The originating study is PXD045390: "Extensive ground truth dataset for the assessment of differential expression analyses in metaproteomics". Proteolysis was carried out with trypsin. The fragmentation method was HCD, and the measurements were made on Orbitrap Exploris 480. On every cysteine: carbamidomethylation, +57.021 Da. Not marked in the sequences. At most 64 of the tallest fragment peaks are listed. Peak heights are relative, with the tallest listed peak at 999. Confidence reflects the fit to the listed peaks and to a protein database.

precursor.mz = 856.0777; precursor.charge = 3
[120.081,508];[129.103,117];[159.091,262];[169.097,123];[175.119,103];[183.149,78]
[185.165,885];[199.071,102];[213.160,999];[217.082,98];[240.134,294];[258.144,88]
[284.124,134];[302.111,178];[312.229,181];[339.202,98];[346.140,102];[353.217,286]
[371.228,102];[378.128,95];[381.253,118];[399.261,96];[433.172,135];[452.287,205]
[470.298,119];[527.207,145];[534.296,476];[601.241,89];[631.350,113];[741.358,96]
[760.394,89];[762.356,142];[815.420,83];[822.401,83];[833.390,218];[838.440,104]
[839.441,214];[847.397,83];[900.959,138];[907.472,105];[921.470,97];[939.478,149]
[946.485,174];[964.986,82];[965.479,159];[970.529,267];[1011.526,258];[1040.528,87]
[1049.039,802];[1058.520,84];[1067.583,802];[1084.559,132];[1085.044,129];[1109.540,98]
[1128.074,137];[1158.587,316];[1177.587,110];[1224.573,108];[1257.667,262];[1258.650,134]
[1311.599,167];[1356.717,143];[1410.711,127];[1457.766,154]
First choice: ESFSWETAAFDDLPPIEAGNNKK [probable, 90%]
Calculated mass: 2565.2023 Da; Error: +3.5 ppm; Cleavages seen: 9 of 22; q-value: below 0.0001
Peak assignments: {"y6": 631.350, "y7": 760.394, "y9": 970.529, "y10": 1067.583, "y10²⁺": 534.296, "y13": 1410.711, "y17²⁺": 900.959, "y18²⁺": 965.479, "y19²⁺": 1058.520, "b2": 217.082, "y1-H2O": 129.103, "b2-H2O": 199.071, "b3-H2O": 346.140, "b4-H2O": 433.172, "int FDD": 378.128, "Imm-F": 120.081, "Imm-W": 159.091}
Looks chimeric with: WDVSDYLACGEGIAR, 2+, precursor 856.40. Ions: y1 175.119, b2 302.111, y7 762.356, y8 833.390, y10 1109.540, y11 1224.573, y12 1311.599